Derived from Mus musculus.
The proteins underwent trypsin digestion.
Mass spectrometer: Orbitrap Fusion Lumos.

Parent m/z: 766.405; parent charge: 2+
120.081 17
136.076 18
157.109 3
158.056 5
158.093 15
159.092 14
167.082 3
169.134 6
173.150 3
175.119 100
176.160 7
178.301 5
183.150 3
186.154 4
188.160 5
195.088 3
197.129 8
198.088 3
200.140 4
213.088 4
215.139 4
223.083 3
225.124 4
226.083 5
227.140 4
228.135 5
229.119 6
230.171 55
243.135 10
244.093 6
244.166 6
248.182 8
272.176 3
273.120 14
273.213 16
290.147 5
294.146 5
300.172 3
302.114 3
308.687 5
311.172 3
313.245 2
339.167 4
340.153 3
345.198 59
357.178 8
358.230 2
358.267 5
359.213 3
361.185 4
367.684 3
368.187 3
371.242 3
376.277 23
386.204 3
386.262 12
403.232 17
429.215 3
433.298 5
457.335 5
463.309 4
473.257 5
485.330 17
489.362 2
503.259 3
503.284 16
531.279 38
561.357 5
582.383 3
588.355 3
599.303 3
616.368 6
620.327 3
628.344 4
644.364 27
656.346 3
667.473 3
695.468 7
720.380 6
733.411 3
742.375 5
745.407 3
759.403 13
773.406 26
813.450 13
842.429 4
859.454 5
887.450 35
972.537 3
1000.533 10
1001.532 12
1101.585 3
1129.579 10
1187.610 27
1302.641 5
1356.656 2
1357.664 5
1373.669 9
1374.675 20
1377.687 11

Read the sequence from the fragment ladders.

The precursor, m/z 766.405 with charge state 2+, has neutral mass 1530.795 Da.

Beginning at water plus a proton (19.018), read the y ions from the C-terminus:
y1 175.119: +156.101 = R
y2 290.147: +115.028 = D
y3 403.232: +113.085 = L/I
y? 759.403: +356.171 = a gap, not read here
y? 1001.532: +242.129 = possibly E + L/I (order not shown)
y? 1187.610: +186.078 = W
What remains between the final y ion and the whole peptide (MH+)? 344.19 = D with the terminal +229.16

b series, N-terminal residue first, counted from a proton (1.007):
b1 345.198: +344.191 = D with the terminal +229.16
b2 531.279: +186.081 = W
b3 644.364: +113.085 = L/I
b4 773.406: +129.042 = E
b5 887.450: +114.044 = N
b6 1000.533: +113.083 = L/I
b7 1129.579: +129.046 = E
End of the b ladder to MH+ - H2O: 384.21 = a gap, not read here

The assignment is [TMT6plex]-DWIENLEIDR, and calculation gives its mass as 1530.788 Da. The masses do not tell L from I, so that choice is not read from the ladders.

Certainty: 0.99
Labelled peaks: 157.109 -> y_1-H2O; 158.093 -> y_1-NH3; 159.092 -> Imm-W; 175.119 -> y_1; 200.140 -> internal NL-CO; 215.139 -> internal IE-CO; 225.124 -> internal IE-H2O; 226.083 -> internal EN-H2O; 228.135 -> internal NL; 229.119 -> internal ID; 230.171 -> intact tag; 243.135 -> internal IE; 244.093 -> internal EN; 272.176 -> internal WI-CO; 273.120 -> y_2-NH3; 290.147 -> y_2; 300.172 -> internal WI; 339.167 -> internal IEN-H2O; 345.198 -> b_1; 357.178 -> internal IEN; 386.204 -> y_3-NH3; 403.232 -> y_3; 429.215 -> internal WIE; 503.284 -> a_2; 531.279 -> b_2; 616.368 -> a_3; 644.364 -> b_3; 742.375 -> y_6-NH3; 745.407 -> a_4; 759.403 -> y_6; 773.406 -> b_4; 859.454 -> a_5; 887.450 -> b_5; 972.537 -> a_6; 1000.533 -> b_6; 1001.532 -> y_8; 1101.585 -> a_7; 1129.579 -> b_7; 1187.610 -> y_9